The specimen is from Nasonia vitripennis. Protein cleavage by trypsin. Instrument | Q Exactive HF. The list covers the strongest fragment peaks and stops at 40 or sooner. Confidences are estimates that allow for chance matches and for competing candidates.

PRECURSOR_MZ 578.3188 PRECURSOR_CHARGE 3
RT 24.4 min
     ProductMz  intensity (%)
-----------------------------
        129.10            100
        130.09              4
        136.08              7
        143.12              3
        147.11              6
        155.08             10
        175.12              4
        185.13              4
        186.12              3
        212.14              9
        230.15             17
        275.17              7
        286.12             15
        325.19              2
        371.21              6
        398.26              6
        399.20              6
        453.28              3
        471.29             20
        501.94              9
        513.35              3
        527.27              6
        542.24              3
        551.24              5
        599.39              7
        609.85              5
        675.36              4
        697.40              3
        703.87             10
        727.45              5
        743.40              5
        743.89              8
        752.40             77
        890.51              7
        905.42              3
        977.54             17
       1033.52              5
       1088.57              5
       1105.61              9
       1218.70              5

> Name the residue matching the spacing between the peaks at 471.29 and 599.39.
Observed 128.10, residue mass 128.09, matched to lysine (K).

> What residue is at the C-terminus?
Lysine, i.e. K.

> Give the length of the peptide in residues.
Residues: 16.

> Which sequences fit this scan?
TKPGMLQSYQKPVGAK
Match confidence: almost certain

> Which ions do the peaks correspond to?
[(129.10, "y1-H2O"), (752.40, "y14 2+"), (471.29, "y5"), (977.54, "y9"), (230.15, "b2"), (286.12, "int(PGM)"), (155.08, "int(PG)"), (703.87, "y13 2+"), (1105.61, "y10"), (212.14, "b2-H2O"), (501.94, "y14 3+"), (743.89, "y14-NH3 2+"), (275.17, "y3"), (599.39, "y6"), (136.08, "Imm-Y"), (890.51, "y8"), (527.27, "int(PGMLQ)"), (147.11, "y1"), (399.20, "int(PGML)"), (727.45, "y7"), (743.40, "y14-H2O 2+"), (1088.57, "y10-NH3"), (609.85, "y11 2+"), (1218.70, "y11"), (675.36, "y12 2+"), (130.09, "y1-NH3"), (453.28, "int(QKPV)"), (325.19, "int(PVGA)")]